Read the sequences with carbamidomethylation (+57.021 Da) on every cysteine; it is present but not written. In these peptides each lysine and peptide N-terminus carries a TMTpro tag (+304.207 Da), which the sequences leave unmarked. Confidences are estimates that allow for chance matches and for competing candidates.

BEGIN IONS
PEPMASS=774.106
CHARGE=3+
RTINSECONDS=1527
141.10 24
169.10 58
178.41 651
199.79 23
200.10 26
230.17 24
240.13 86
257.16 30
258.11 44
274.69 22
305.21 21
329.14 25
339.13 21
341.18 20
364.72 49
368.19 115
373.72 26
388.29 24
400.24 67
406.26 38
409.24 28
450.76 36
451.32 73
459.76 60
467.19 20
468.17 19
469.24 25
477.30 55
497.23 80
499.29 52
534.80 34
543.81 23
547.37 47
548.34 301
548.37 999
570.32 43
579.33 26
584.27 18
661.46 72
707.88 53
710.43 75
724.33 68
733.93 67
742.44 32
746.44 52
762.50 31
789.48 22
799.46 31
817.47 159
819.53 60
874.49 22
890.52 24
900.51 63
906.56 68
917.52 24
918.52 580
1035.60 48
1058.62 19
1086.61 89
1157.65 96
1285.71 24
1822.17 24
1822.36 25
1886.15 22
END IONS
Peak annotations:
y1: 451.32
y2: 548.37
y2 2+: 274.69
y3: 661.46
y4: 762.50
y5: 819.53
y6: 906.56
y7: 1035.60
b1: 406.26
b2: 477.30
b3: 548.34
b5: 746.44
b6: 817.47
b7: 918.52
b9: 1086.61
b10: 1157.65
b11: 1285.71
b6-H2O: 799.46
b7-H2O: 900.51
a6: 789.48
a7: 890.52
a9: 1058.62
int. AP-CO: 141.10
int. AP: 169.10
int. AQ: 200.10
int. AAP: 240.13
int. QE: 258.11
int. AQE: 329.14
int. AAPT: 341.18
int. PAAQ: 368.19
int. PAAQE: 497.23
int. PAAQES: 584.27
whole tag: 305.21
Best candidate: TAAPTATPAAQESGTIPK
Reliability: near certain
Other contenders: none
Modified residues: only the fixed ones
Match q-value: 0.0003
Source protein: Alkyldihydroxyacetonephosphate synthase, peroxisomal (AGPS, O00116)
Organism: Homo sapiens
Peptide ends: one end was not made by the enzyme

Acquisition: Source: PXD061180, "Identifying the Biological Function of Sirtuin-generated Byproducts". Organism: Homo sapiens. Sample details: strain: HCT116; material: cell lysate; extract: soluble fraction after 48-58 °C heat gradient; multiplexed treatments: water control, O-acetyl-ADP-ribose, ADP-ribose, nicotinamide, NAD, AMP (1 mM each). Proteins were digested with trypsin. The mass spectrometer used was Orbitrap Fusion Lumos, with HCD as the fragmentation method.